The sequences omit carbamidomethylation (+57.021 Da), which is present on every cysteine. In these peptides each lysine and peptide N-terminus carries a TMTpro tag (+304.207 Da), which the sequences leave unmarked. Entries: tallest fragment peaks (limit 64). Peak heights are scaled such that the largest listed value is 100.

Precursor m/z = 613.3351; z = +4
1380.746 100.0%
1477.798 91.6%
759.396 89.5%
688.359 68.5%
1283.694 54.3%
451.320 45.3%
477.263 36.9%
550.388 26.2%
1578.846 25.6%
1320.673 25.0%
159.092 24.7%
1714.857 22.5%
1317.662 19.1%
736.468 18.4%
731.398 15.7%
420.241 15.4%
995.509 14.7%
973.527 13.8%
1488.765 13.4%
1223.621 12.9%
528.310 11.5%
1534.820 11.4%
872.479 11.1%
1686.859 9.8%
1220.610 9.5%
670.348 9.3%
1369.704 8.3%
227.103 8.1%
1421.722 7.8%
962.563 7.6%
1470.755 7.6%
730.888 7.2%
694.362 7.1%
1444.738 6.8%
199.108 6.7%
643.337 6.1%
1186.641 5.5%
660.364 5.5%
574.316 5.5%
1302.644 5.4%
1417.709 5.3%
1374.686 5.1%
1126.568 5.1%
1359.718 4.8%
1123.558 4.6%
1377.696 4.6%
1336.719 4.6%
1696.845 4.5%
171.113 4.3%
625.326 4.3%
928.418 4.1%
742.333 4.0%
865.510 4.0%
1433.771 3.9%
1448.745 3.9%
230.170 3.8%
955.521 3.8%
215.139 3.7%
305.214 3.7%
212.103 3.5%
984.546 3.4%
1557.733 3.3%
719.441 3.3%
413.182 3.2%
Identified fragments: none
Candidates, best first: no confident match

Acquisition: The sample originates from Rattus norvegicus. Recorded for this sample: material: hippocampus; time: aged (70 weeks old at start); tmt mix: ethanol gavage and water gavage rats; fraction: 1. The proteins had been digested by trypsin. Spectra were acquired on Q Exactive HF.